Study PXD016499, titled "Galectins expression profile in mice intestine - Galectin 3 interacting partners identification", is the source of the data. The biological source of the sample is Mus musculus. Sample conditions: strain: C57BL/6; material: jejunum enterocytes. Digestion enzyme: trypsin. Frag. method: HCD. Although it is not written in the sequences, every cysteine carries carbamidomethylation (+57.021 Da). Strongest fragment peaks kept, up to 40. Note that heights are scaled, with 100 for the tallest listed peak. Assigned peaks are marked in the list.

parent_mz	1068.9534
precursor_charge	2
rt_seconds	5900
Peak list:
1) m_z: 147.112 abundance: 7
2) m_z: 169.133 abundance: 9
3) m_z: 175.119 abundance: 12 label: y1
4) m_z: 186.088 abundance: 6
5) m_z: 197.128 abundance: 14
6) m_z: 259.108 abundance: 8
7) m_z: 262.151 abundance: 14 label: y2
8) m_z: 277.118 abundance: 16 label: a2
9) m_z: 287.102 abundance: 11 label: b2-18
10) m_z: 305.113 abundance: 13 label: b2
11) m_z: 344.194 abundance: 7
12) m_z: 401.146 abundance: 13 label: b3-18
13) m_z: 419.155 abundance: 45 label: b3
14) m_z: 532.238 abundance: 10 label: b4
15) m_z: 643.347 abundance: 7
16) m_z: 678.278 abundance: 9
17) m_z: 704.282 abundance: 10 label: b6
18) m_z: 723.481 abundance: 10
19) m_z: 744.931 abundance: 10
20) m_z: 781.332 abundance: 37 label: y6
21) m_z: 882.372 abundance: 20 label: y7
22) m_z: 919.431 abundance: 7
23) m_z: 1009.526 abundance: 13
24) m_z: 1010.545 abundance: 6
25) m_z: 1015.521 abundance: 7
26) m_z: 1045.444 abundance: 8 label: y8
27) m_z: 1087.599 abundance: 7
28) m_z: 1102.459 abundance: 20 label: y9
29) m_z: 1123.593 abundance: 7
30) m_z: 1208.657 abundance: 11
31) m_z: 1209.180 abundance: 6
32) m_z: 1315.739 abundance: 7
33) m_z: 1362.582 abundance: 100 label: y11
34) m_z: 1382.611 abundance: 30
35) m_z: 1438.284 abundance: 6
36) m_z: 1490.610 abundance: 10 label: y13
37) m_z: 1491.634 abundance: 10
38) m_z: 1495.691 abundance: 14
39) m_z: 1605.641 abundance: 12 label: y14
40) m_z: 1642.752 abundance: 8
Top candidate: (ac)-DFNLDGAPYGYTPFCDSR
Conf.: probable
Mods: acetylation on the N-terminus; Elemental formula: C95H129N23O32S; Monoisotopic mass: 2135.8895 Da; Matched intensity: 61%; Backbone bonds with an ion: 12 of 17; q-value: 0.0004; Source protein: UDP-glucose:glycoprotein glucosyltransferase 1 (Uggt1, Q6P5E4); Neutral mass: 2135.892 Da